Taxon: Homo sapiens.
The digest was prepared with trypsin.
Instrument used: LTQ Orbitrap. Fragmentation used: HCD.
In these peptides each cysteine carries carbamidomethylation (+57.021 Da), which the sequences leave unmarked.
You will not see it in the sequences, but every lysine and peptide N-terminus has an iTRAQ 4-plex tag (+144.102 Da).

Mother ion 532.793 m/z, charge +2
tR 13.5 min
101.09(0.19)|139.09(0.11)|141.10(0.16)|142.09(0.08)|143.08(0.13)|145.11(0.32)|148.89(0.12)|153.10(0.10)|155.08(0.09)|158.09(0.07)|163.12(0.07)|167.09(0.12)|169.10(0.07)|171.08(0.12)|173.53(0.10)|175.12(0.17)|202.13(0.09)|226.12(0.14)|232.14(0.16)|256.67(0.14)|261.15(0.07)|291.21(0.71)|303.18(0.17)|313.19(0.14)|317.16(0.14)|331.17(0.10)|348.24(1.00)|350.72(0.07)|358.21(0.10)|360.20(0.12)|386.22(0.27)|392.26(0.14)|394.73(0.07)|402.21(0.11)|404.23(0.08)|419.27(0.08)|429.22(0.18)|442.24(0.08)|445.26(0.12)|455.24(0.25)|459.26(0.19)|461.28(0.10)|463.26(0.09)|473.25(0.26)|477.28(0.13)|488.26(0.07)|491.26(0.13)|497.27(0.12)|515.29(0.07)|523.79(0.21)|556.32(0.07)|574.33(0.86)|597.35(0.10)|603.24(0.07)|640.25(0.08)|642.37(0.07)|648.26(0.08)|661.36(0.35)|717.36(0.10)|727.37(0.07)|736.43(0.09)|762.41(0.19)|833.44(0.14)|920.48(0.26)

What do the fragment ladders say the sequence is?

Precursor at m/z 532.793 and 2+, hence neutral mass 1063.571 Da.

y series, C-terminal end first, starting from the mass of water plus a proton (19.018):
y1 291.21: +272.19 = K(+144.10)
y2 348.24: +57.03 = G
y3 477.28: +129.04 = E
y4 574.33: +97.05 = P
y5 661.36: +87.03 = S
y6 762.41: +101.05 = T
y7 833.44: +71.03 = A
From the final y ion to the full peptide (MH+): 231.14 = S with the terminal +144.10

We read the b series from the N-terminus, starting from a proton (1.007):
b1 232.14: +231.13 = S with the terminal +144.10
b2 303.18: +71.04 = A
b3 404.23: +101.05 = T
b4 491.26: +87.03 = S
b6 717.36: +226.10 = possibly E + P (order not shown)
Subtracting water and the last b ion from MH+: 329.21 = possibly G + K(+144.10) (order not shown)

matched_peptide = SATSPEGK; calculated_mass = 1063.575 Da.

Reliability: 99%
Interpreted peaks: 348.24 is y2+ | 574.33 is y4+ | 291.21 is y1+ | 661.36 is y5+ | 145.11 is cleaved tag | 386.22 is b3-H2O+ | 473.25 is b4-H2O+ | 523.79 is p-H2O++ | 762.41 is y6+ | 303.18 is b2+ | 232.14 is b1+ | 833.44 is y7+ | 477.28 is y3+ | 491.26 is b4+ | 717.36 is b6+ | 463.26 is a4+ | 404.23 is b3+ | 556.32 is y4-H2O+